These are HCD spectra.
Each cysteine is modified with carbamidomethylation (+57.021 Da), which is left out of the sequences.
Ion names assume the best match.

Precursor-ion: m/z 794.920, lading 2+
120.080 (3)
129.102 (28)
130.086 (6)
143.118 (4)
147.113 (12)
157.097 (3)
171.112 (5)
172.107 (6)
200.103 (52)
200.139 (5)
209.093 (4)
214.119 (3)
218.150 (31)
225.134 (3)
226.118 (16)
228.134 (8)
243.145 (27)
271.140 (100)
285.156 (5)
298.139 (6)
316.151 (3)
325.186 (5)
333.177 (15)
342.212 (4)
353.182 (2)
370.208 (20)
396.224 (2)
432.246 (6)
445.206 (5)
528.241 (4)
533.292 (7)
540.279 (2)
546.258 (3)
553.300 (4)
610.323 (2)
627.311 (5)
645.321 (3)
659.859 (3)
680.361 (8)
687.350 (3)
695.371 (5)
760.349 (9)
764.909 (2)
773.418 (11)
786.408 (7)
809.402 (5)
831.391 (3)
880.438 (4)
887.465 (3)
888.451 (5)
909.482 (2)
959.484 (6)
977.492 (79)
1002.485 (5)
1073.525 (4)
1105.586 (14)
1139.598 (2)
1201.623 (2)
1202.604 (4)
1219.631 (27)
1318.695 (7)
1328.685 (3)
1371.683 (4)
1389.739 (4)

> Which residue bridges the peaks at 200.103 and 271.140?
The gap equals 71.037 and corresponds to alanine (A), which has a residue mass of 71.037.

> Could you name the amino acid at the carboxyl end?
Lysine, symbol K.

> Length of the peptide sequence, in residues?
15 amino acid residues.

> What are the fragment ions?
{"y(1)+ +K": 147.113, "y(2)+ +A": 218.150, "y(3)+ +D": 333.177, "y(4)+ +V": 432.246, "y(5)+ +T": 533.292, "y(6)+ +F": 680.361, "y(7)+ +E": 809.402, "y(8)+ +A": 880.438, "y(9)+ +P": 977.492, "y(10)+ +K": 1105.586, "y(10)++": 553.300, "y(11)+ +N": 1219.631, "y(11)++": 610.323, "y(12)+ +V": 1318.695, "y(12)++": 659.859, "y(13)+ +A": 1389.739, "y(13)++": 695.371, "b(2)+ +[+43.0058]-GV": 200.103, "b(3)+ +A": 271.140, "b(4)+ +V": 370.208, "b(9)+": 909.482, "b(13)+": 1371.683, "y(1)-H2O+": 129.102, "y(1)-NH3+": 130.086, "y(2)-H2O+": 200.139, "y(3)-NH3+": 316.151, "y(9)-H2O+": 959.484, "y(11)-H2O+": 1201.623, "y(11)-NH3+": 1202.604, "a(2)+": 172.107, "a(3)+": 243.145, "a(4)+": 342.212, "prec-NH3++": 786.408, "internal-VA-CO": 143.118, "internal-VA": 171.112, "internal-VN": 214.119, "internal-AVN": 285.156, "internal-PAE": 298.139, "internal-PAEF": 445.206, "internal-PAEFT": 546.258, "internal-PAEFTV": 645.321, "imm. F": 120.080}

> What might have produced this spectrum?
* [+43.0058]-GVAVNKPAEFTVDAK [secure]

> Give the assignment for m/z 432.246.
At m/z 432.246: y(4)+, corresponding to the last 4 residues (VDAK), charge 1+.

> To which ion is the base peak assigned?
mz=271.140; ion=b(3)+; description=the first 3 residues (GVA), charge 1+